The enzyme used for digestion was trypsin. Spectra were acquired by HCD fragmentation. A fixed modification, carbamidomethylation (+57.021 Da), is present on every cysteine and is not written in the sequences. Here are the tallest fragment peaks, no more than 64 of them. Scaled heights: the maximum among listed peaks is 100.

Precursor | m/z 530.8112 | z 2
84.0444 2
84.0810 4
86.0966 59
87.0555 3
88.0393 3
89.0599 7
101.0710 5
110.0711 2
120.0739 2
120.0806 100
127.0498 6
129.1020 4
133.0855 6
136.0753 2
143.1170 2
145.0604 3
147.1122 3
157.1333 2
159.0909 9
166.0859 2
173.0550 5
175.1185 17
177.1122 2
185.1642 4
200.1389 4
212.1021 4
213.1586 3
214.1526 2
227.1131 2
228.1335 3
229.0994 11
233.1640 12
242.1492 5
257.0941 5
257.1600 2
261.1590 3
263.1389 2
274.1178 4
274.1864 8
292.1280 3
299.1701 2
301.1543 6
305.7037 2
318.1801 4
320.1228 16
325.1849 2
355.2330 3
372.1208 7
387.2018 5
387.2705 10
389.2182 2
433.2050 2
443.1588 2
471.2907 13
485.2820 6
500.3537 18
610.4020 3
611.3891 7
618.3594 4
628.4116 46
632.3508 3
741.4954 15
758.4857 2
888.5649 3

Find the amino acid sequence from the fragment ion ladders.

Precursor: m/z 530.8112; charge: 2+; neutral mass: 1059.608 Da.

y series, read from the C-terminus, beginning at water plus a proton (19.018):
y1 175.1185: +156.1007 = R
y2 274.1864: +99.0679 = V
y3 387.2705: +113.0841 = L/I
y4 500.3537: +113.0832 = L/I
y5 628.4116: +128.0579 = Q
y6 741.4954: +113.0838 = L/I
y7 888.5649: +147.0695 = F
From the final y ion to the full peptide (MH+): 172.05 = a gap (could be D + G, in either order)

The b-ion series, read from the N-terminus, with a start of 1.007 (one proton):
b2 173.0550: +172.0477 = a gap (could be D + G, in either order)
b3 320.1228: +147.0678 = F
b4 433.2050: +113.0822 = L/I

The steps fix <gap 172.0477>FLQLLVR, where a mass stands for residues that they leave open. Read L as L or I.

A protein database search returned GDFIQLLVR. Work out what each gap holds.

172.0477: GD, 172.048 by calculation
Total: 1059.608 Da calculated, 1059.608 Da from the precursor.

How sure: 99%
Peak identities:
175.12 y1 +R
274.19 y2 +V
387.27 y3 +L
500.35 y4 +L
628.41 y5 +Q
741.50 y6 +I
888.56 y7 +F
173.06 b2 +GD
320.12 b3 +F
433.21 b4 +I
257.16 y2-NH3
611.39 y5-NH3
145.06 a2
292.13 a3
185.16 internal LV-CO
213.16 internal LV
214.15 internal IQ-CO
233.16 internal FI-CO
242.15 internal IQ
261.16 internal FI
355.23 internal IQL
389.22 internal FIQ
84.04 Q-NH3 immonium
86.10 L/I immonium
88.04 D immonium
101.07 Q immonium
120.08 F immonium